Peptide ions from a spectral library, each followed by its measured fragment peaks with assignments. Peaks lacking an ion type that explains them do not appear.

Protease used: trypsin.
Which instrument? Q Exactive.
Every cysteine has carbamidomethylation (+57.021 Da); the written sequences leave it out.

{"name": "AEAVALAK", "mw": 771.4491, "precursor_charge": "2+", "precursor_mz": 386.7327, "peak_list": [[102.056,6187,"immonium E"],[129.102,4790,"y1-H2O"],[130.086,2131,"y1-NH3"],[143.118,2203,"AV-CO internal"],[147.113,3391,"y1"],[157.134,1611,"AL-CO internal"],[171.113,3813,"AV internal"],[173.092,10000,"a2"],[183.076,432,"b2-H2O"],[185.129,1388,"AL internal"],[200.140,674,"y2-H2O"],[201.087,5244,"b2"],[218.150,4961,"y2"],[242.150,6338,"AVA internal"],[256.165,884,"ALA internal"],[272.125,829,"b3"],[282.146,900,"EAV-H2O internal"],[284.197,813,"VAL internal"],[300.155,369,"EAV internal"],[331.235,2305,"y3"],[353.183,469,"b4-H2O"],[355.233,1207,"AVAL internal"],[371.192,461,"b4"],[402.272,3333,"y4"],[501.340,1157,"y5"],[572.381,2408,"y6"]]}
Reliability: firm, 99%

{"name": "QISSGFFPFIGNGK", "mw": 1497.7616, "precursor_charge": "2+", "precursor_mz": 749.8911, "peak_list": [[101.070,1801,"a1"],[120.081,8476,"immonium F"],[129.103,2407,"y1-H2O"],[147.113,1343,"y1"],[204.135,2453,"y2"],[214.156,10000,"a2"],[224.140,1235,"b2-H2O"],[225.124,1537,"b2-NH3"],[242.151,1248,"b2"],[301.152,864,"y3-NH3"],[311.172,1290,"b3-H2O"],[312.156,3021,"b3-NH3"],[318.177,1462,"y3"],[358.177,1399,"y4-NH3"],[375.200,6206,"y4"],[392.197,1011,"FFP internal"],[456.207,987,"b5-NH3"],[471.257,1062,"y5-NH3"],[488.285,3755,"y5"],[602.294,1756,"b6-H2O"],[635.350,1182,"y6"],[715.384,2045,"y7-NH3"],[732.406,9063,"y7"],[879.477,1483,"y8"]]}
Reliability: firm, 99%